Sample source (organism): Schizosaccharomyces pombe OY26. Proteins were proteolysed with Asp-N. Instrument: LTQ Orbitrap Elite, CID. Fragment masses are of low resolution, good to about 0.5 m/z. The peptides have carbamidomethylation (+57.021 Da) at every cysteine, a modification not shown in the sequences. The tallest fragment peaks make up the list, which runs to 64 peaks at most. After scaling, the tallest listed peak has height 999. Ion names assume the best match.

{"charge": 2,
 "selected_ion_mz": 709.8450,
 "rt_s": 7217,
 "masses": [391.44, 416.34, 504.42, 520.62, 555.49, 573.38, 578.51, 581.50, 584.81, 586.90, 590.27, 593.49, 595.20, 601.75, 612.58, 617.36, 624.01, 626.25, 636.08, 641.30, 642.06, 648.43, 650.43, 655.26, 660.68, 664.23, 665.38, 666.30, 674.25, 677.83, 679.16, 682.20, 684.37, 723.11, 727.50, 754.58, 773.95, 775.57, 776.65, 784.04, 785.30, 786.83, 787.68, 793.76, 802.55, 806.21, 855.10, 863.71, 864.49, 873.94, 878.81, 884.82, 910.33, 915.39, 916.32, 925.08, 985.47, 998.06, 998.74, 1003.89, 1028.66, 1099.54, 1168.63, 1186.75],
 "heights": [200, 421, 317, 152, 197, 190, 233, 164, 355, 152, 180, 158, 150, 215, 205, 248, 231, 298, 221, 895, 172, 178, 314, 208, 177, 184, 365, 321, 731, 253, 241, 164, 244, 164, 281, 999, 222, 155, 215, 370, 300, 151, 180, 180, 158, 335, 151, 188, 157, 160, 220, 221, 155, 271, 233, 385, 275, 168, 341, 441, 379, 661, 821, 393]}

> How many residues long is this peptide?
14 residues.

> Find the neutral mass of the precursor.
1417.675 Da, i.e. (m/z − 1.00728) × 2.

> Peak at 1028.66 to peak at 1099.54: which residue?
Gap: 70.88 | Match: alanine (A) | Residue mass: 71.04

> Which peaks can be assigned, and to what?
391.44: y4; 416.34: b4; 504.42: y5; 626.25: b6; 727.50: b7; 775.57: y8-H2O; 915.39: b9; 1003.89: y10; 1028.66: b10; 1099.54: b11; 1168.63: b12-H2O; 1186.75: b12

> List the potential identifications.
#1 DGNEPLTGMIASIT [firm]

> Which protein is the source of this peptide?
Ubiquitin-activating enzyme E1 1 (ptr3, O94609), residues 176 to 189.

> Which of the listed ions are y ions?
y4, y5 and y10.

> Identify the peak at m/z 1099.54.
The m/z 1099.54 peak is b11, meaning the first 11 residues (DGNEPLTGMIA), charge 1+.

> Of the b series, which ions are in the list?
b4, b6, b7, b9, b10, b11 and b12.